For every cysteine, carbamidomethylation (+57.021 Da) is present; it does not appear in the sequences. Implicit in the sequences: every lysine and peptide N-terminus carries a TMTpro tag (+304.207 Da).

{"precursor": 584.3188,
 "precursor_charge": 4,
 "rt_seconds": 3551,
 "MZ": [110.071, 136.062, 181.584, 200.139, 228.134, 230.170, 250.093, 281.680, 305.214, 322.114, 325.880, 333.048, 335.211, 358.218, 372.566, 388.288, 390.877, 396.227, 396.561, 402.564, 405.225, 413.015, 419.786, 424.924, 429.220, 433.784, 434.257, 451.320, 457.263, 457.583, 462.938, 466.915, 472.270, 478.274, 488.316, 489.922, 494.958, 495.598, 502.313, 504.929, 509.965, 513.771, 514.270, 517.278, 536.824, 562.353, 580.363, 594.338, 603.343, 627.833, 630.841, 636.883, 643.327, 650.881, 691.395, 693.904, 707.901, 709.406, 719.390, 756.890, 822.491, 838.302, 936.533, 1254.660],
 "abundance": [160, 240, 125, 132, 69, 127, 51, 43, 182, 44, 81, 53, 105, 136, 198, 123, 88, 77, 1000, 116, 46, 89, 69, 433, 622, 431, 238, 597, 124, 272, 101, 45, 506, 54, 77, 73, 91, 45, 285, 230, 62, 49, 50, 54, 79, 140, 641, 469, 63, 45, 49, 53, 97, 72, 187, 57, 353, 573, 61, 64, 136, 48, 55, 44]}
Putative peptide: EKHS[+79.9663]DINIEEK
Estimated confidence: confident
Molecular formula: C80[13C]21H168N19[15N]6O34P | Calculated mass: 2333.2450 Da | Mass error: +0.5 ppm | Backbone bonds with an ion: 10 of 10 | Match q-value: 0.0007 | Species: Plasmodium falciparum | Neutral mass: 2333.246 Da
Peak annotations:
ion	m/z
imm. H	110.07
IN-CO internal	200.14
IN internal	228.13
y2-H2O++	281.68
tag ion	305.21
b3+++	335.21
b4+++	390.88
b5+++	429.22
b2++	433.78
b1	434.26
y1	451.32
b6+++	466.92
b3++	502.31
b7+++	504.93
b4-H3PO4++	536.82
y2-H2O	562.35
y2	580.36
b5-H3PO4++	594.34
b5++	643.33
b6-H3PO4++	650.88
y3-H2O	691.40
b7-H3PO4++	707.90
y3	709.41
b7++	756.89
y4	822.49
y5	936.53

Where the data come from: The sample was prepared from Plasmodium falciparum 3D7. Recorded for this sample: strain: 3D7; material: schizonts; treatment: compound 2 for 2 h then washout for 15 min; extract: phosphopeptides (SMOAC TiO2 and Fe-NTA), high pH reversed-phase fraction; tmt mix: PKG-GFP control, pkg T695A and pkg T695E lines (rapamycin treated), 3 biological x 2 technical replicates; fraction: 4. Proteolysis: trypsin. Instrument: Orbitrap Eclipse (fragmentation by HCD).